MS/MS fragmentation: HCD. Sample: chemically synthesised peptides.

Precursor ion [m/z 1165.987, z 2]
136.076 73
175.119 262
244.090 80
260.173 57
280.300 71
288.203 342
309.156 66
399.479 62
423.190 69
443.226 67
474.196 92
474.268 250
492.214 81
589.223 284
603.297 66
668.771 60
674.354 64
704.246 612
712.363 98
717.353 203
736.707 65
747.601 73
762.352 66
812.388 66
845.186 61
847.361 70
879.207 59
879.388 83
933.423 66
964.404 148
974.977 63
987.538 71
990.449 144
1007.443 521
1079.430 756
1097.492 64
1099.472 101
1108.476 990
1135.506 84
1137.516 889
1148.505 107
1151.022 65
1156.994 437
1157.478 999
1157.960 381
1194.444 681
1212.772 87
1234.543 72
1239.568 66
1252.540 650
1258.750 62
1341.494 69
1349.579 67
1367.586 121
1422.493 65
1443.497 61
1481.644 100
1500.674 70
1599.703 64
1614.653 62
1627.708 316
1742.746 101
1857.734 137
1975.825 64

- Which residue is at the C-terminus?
  Arginine (R)

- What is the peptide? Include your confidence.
  DSDRDDFLDDFGSENEGELR (confidence 0.99)

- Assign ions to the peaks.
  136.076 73 n/a
175.119 262 y1
244.090 80 n/a
260.173 57 n/a
280.300 71 n/a
288.203 342 y2
309.156 66 n/a
399.479 62 n/a
423.190 69 n/a
443.226 67 n/a
474.196 92 b4
474.268 250 y4
492.214 81 n/a
589.223 284 b5
603.297 66 n/a
668.771 60 n/a
674.354 64 n/a
704.246 612 b6
712.363 98 n/a
717.353 203 y6
736.707 65 n/a
747.601 73 n/a
762.352 66 n/a
812.388 66 n/a
845.186 61 n/a
847.361 70 n/a
879.207 59 n/a
879.388 83 n/a
933.423 66 y8
964.404 148 b8
974.977 63 n/a
987.538 71 n/a
990.449 144 y9
1007.443 521 y17²⁺
1079.430 756 b9
1097.492 64 n/a
1099.472 101 y19-H2O²⁺
1108.476 990 y19²⁺
1135.506 84 n/a
1137.516 889 y10
1148.505 107 n/a
1151.022 65 n/a
1156.994 437 precursor-H2O²⁺
1157.478 999 precursor-NH3²⁺
1157.960 381 n/a
1194.444 681 b10
1212.772 87 n/a
1234.543 72 y11-H2O
1239.568 66 n/a
1252.540 650 y11
1258.750 62 n/a
1341.494 69 n/a
1349.579 67 y12-H2O
1367.586 121 y12
1422.493 65 n/a
1443.497 61 n/a
1481.644 100 n/a
1500.674 70 n/a
1599.703 64 n/a
1614.653 62 n/a
1627.708 316 y14
1742.746 101 y15
1857.734 137 b16
1975.825 64 n/a

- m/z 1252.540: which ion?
  The ion y11 gives the peak at m/z 1252.540; it corresponds to the last 11 residues (DFGSENEGELR), charge 1+.